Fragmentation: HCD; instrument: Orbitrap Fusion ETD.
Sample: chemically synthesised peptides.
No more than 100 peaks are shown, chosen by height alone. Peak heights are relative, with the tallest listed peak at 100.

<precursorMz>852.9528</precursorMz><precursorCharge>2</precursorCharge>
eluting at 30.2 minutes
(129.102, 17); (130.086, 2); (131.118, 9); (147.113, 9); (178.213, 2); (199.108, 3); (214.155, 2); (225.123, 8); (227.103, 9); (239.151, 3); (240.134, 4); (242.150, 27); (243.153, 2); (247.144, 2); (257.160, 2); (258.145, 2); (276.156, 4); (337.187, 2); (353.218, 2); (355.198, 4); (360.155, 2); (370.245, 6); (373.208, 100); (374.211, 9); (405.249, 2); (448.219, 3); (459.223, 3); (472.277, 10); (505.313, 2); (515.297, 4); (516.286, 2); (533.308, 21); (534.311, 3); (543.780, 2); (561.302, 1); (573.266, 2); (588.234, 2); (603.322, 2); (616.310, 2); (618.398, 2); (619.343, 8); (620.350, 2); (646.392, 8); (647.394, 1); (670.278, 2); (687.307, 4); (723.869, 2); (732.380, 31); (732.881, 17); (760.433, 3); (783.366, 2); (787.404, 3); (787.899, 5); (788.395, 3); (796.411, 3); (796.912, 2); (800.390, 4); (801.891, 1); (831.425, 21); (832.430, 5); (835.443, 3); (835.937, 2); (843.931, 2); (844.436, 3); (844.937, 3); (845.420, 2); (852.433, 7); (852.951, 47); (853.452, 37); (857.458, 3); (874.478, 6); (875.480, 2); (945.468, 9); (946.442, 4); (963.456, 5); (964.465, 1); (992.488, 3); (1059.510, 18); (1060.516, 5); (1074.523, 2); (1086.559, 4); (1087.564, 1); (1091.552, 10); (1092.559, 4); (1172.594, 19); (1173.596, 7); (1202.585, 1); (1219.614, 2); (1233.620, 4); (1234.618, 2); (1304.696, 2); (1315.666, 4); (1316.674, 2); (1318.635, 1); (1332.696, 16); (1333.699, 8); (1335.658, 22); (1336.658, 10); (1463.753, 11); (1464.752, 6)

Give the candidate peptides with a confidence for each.
LQKYINNPDFVPEK (confident)

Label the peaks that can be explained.
  147.113 y1
  276.156 y2
  373.208 y3
  472.277 y4
  619.343 y5
  831.425 y7
  945.468 y8
  1059.510 y9
  1172.594 y10
  1335.658 y11
  1463.753 y12
  732.380 y12(2+)
  796.411 y13(2+)
  242.150 b2
  370.245 b3
  533.308 b4
  646.392 b5
  760.433 b6
  874.478 b7
  1086.559 b9
  543.780 b9(2+)
  1233.620 b10
  1332.696 b11
  129.102 y1-H2O
  130.086 y1-NH3
  258.145 y2-H2O
  355.198 y3-H2O
  1318.635 y11-NH3
  723.869 y12-NH3(2+)
  787.404 y13-H2O(2+)
  787.899 y13-NH3(2+)
  225.123 b2-NH3
  353.218 b3-NH3
  515.297 b4-H2O
  516.286 b4-NH3
  857.458 b7-NH3
  1315.666 b11-NH3
  214.155 a2
  505.313 a4
  618.398 a5
  1304.696 a11
  844.436 precursor-NH3(2+)
  852.951 precursor(2+)
  199.108 internal PE-CO
  227.103 internal PE
  247.144 internal FV
  257.160 internal QK
  360.155 internal PDF
  405.249 internal KYI
  459.223 internal PDFV
  243.153 b2 isotope
  374.211 y3 isotope
  534.311 b4 isotope
  620.350 y5 isotope
  647.394 b5 isotope
  732.881 y12(2+) isotope
  788.395 y13-NH3(2+) isotope
  796.912 y13(2+) isotope
  832.430 y7 isotope
  844.937 precursor-NH3(2+) isotope
  853.452 precursor(2+) isotope
  875.480 b7 isotope
  1060.516 y9 isotope
  1087.564 b9 isotope
  1173.596 y10 isotope
  1234.618 b10 isotope
  1316.674 b11-NH3 isotope
  1333.699 b11 isotope
  1336.658 y11 isotope
  1464.752 y12 isotope

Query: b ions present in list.
b2, b3, b4, b5, b6, b7, b9, b10 and b11.

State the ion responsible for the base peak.
That's y3 at m/z 373.208, in other words the last 3 residues (PEK), charge 1+.

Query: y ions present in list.
y1, y2, y3, y4, y5, y7, y8, y9, y10, y11, y12 and y13.

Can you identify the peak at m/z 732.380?
m/z 732.380 is y12(2+): the last 12 residues (KYINNPDFVPEK), charge 2+.